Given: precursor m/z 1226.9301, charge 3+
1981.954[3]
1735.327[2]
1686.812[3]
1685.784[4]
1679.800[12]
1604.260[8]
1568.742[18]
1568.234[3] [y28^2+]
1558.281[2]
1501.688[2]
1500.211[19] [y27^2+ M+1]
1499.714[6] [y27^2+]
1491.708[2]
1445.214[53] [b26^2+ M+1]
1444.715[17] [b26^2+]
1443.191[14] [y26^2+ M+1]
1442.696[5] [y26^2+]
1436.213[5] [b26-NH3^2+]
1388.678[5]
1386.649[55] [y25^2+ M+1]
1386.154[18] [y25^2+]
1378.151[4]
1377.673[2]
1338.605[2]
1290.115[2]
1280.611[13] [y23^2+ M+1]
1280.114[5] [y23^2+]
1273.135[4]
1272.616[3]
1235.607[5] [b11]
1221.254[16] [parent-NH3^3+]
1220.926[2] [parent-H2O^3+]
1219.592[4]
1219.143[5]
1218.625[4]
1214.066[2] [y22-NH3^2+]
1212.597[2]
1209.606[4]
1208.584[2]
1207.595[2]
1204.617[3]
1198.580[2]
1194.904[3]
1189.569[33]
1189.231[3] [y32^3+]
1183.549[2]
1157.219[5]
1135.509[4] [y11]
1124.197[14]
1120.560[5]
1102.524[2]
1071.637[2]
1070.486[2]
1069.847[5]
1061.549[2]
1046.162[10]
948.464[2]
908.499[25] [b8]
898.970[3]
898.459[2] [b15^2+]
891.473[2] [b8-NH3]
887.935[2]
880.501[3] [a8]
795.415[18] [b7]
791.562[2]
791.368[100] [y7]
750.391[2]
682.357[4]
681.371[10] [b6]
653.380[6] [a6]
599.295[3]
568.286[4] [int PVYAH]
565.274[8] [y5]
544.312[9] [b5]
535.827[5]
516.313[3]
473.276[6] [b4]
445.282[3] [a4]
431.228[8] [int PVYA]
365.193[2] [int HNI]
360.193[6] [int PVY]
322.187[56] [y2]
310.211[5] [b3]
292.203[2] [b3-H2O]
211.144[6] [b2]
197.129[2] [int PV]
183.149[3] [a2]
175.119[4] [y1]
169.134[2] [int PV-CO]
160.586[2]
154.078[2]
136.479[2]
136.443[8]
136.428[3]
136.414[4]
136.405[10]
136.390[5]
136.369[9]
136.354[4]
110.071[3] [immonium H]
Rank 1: IPVYAHNIPDDQIYRPSAWGLHGTADPEGADFR
Match confidence: strong, 90%
Could also be: none
Calculated monoisotopic mass: 3677.7651 Da; Error: +0.9 ppm; Cleavages seen: 16 of 32; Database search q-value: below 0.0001; Source protein: L-fucose isomerase (fucI, B2UN39); Residues: 548-580; Protein's organism: Akkermansia muciniphila; Residues whose order the peaks leave open: P9-D10, Q12-R15, P16-H22, G23-D26, P27-E28, G29-D31

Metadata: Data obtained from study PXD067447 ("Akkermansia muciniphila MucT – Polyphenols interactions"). Species sampled: Akkermansia muciniphila ATCC BAA-835. Experimental condition: strain: MucT (ATCC BAA-835); material: cells; medium: basal medium; treatment: vehicle control; time: 21 h. Digestion of the proteins employed trypsin. Mass spectrometer: Orbitrap Exploris 480. Fragmentation method: HCD.